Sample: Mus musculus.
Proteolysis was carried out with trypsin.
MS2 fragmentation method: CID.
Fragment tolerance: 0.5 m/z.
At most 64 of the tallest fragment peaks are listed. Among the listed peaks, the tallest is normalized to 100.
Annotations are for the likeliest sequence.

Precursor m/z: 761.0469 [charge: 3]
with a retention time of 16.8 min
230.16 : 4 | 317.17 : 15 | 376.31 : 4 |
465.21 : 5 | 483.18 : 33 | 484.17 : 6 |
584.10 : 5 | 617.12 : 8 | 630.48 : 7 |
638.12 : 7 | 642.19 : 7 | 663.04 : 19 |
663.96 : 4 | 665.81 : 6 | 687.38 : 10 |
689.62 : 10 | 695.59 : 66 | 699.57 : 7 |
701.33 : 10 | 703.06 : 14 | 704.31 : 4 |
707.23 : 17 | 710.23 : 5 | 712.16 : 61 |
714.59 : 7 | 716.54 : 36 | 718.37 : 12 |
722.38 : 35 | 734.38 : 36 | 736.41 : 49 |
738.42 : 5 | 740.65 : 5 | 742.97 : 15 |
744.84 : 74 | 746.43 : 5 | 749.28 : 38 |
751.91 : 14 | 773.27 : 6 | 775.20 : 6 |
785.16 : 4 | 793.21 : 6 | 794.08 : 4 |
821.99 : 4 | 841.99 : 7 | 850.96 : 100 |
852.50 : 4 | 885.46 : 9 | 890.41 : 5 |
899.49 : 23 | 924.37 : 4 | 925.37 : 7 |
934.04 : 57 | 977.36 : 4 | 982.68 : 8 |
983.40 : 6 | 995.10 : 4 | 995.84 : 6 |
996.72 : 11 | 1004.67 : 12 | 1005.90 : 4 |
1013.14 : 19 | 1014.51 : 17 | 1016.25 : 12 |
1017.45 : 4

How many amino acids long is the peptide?
It contains 18 residues.

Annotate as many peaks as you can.
- y15^2, 850.96
- y13^2, 744.84
- y17-98^2 or y16^2, 934.04
- b3-98, 483.18
- b1, 317.17
- y5-17, 687.38
- y12^2, 701.33
- y16-98^2, 885.46
- y10^2, 630.48
- b5, 793.21
- y11^2, 665.81
- b3-98 13C, 484.17
- b13-98^2, 740.65
- y1, 376.31
- y5, 704.31
- b8-98, 924.37

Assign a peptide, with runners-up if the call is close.
[TMT6plex]-SPS[Phospho]PDSAASRPQSSPGSK[TMT6plex]
Probability: 95%
Also possible: none found

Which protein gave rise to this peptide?
MKIAA0670 protein (Acin1, Q80TU6), residues 533 to 550.